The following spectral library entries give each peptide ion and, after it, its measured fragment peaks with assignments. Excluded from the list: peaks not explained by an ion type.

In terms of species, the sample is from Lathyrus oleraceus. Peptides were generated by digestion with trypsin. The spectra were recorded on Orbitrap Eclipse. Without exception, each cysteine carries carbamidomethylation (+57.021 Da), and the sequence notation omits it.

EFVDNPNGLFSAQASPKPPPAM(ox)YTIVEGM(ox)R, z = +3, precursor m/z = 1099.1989
```text
- 1493.711 | 36 <y13>,
- 1460.710 | 10 <y27(2+)>,
- 1429.212 | 25 <y27-CH4SO(2+) 13C>,
- 1428.699 | 9 <y27-CH4SO(2+)>,
- 1346.668 | 91 <y25(2+) 13C>,
- 1346.166 | 49 <y25(2+)>,
- 1337.653 | 10 <y25-NH3(2+)>,
- 1332.668 | 12 <y12-CH4SO>,
- 1314.668 | 100 <y25-CH4SO(2+) 13C>,
- 1314.167 | 57 <y25-CH4SO(2+)>,
- 1297.640 | 10 <y24(2+)>,
- 1279.610 | 8 <b24-H2O(2+)>,
- 1265.632 | 10 <y24-CH4SO(2+)>,
- 1240.612 | 19 <y23(2+)>,
- 1208.621 | 18 <y23-CH4SO(2+)>,
- 1155.566 | 34 <y21(2+)>,
- 1123.566 | 29 <y21-CH4SO(2+)>,
- 1082.032 | 27 <y20(2+)>,
- 1050.035 | 20 <y20-CH4SO(2+)>,
- 1038.509 | 14 <y19(2+)>,
- 1006.513 | 10 <y19-CH4SO(2+)>,
- 1002.999 | 12 <y18(2+)>,
- 938.970 | 14 <y17(2+)>,
- 903.448 | 16 <y16(2+)>,
- 859.933 | 14 <y15(2+)>,
- 856.348 | 17 <b8-NH3>,
- 747.360 | 56 <y13(2+)>,
- 715.360 | 32 <y13-CH4SO(2+)>,
- 698.833 | 12 <y12(2+)>,
- 666.834 | 10 <y12-CH4SO(2+)>,
- 605.258 | 11 <b5>,
- 588.234 | 9 <b5-NH3>,
- 491.214 | 12 <b4>,
- 473.204 | 13 <b4-H2O>,
- 358.175 | 17 <b3-H2O>,
- 329.146 | 11 <internal VDN>,
- 277.118 | 34 <b2>,
- 269.125 | 9 <internal PNG>,
- 259.107 | 14 <b2-H2O>,
- 249.123 | 45 <a2>,
- 226.155 | 28 <internal PK>,
- 215.102 | 9 <internal VD>,
- 120.080 | 10 <F immonium>
```
Reliability: high, 99%

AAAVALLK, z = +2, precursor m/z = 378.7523
```text
- 685.462 | 10 <y7>,
- 614.425 | 39 <y6>,
- 543.388 | 24 <y5>,
- 444.319 | 40 <y4>,
- 397.283 | 3 <internal VALL>,
- 373.282 | 17 <y3>,
- 355.235 | 26 <internal AVAL>,
- 313.188 | 12 <b4>,
- 298.213 | 6 <internal ALL>,
- 285.193 | 3 <a4>,
- 284.197 | 15 <internal VAL>,
- 260.197 | 41 <y2>,
- 242.186 | 6 <y2-H2O>,
- 242.151 | 55 <internal AAV>,
- 214.119 | 11 <b3>,
- 185.129 | 9 <internal AL>,
- 171.113 | 22 <internal AV>,
- 157.134 | 12 <internal AL-CO>,
- 147.113 | 29 <y1>,
- 143.118 | 29 <internal AV-CO>,
- 143.082 | 43 <b2>,
- 130.086 | 17 <y1-NH3>,
- 129.102 | 33 <y1-H2O>,
- 115.086 | 100 <a2>,
- 86.096 | 70 <L/I immonium>,
- 84.081 | 25 <K-NH3 immonium>,
- 72.081 | 13 <V immonium>
```
Reliability: high, 99%

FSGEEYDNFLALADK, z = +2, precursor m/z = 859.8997
```text
- 1298.632 | 20 <y11>,
- 1169.584 | 29 <y10>,
- 1006.518 | 34 <y9>,
- 891.496 | 21 <y8>,
- 777.455 | 12 <y7>,
- 630.383 | 23 <y6>,
- 517.299 | 44 <y5>,
- 446.261 | 44 <y4>,
- 421.172 | 12 <b4>,
- 333.177 | 47 <y3>,
- 316.115 | 15 <internal GEE>,
- 292.130 | 10 <b3>,
- 274.117 | 26 <b3-H2O>,
- 262.140 | 29 <y2>,
- 259.093 | 8 <internal EE>,
- 235.108 | 27 <b2>,
- 207.112 | 43 <a2>,
- 187.071 | 13 <internal GE>,
- 159.076 | 12 <internal GE-CO>,
- 147.113 | 22 <y1>,
- 136.075 | 26 <Y immonium>,
- 130.086 | 13 <y1-NH3>,
- 129.102 | 17 <y1-H2O>,
- 120.080 | 100 <F immonium>
```
Reliability: high, 99%